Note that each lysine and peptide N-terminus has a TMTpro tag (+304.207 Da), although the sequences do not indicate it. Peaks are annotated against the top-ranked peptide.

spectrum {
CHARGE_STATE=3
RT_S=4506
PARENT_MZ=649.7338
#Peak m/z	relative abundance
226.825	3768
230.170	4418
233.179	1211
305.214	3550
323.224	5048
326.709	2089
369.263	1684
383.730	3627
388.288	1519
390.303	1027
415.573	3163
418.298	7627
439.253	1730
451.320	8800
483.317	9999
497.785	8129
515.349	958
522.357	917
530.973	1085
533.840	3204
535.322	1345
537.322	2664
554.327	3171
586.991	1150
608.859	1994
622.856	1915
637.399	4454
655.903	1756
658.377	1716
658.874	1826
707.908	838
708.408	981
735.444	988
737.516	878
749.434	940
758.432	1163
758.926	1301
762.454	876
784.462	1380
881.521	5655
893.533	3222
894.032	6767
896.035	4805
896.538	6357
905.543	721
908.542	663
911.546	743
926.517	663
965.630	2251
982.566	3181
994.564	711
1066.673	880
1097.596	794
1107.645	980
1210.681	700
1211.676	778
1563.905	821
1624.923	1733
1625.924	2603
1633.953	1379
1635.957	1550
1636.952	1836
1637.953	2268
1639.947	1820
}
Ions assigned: 305.21 cleaved tag; 369.26 b1++; 451.32 y1; 483.32 b3++; 533.84 b4++; 637.40 y2; 655.90 b6++; 737.52 b1; 784.46 y3; 881.52 y4; 965.63 b3; 982.57 y5; 1066.67 b4; 1097.60 y6; 1210.68 y7; 1211.68 y7 iso1
Rank 1: KLDTPFWK, 0.99
Calculated monoisotopic mass: 1946.1811 Da
Precursor mass error: -0.8 ppm
Backbone bonds with an ion: 7 of 7
Neutral mass: 1946.180 Da

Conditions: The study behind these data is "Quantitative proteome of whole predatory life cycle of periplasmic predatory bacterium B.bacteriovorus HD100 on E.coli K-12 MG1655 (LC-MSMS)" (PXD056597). Derived from Bdellovibrio bacteriovorus HD100. Sample details: strain: HD100 and K-12 MG1655; material: cell pellet; genotype: wild type; medium: Ca/HEPES buffer. Proteolysis: trypsin. Data were collected on Orbitrap Fusion Lumos.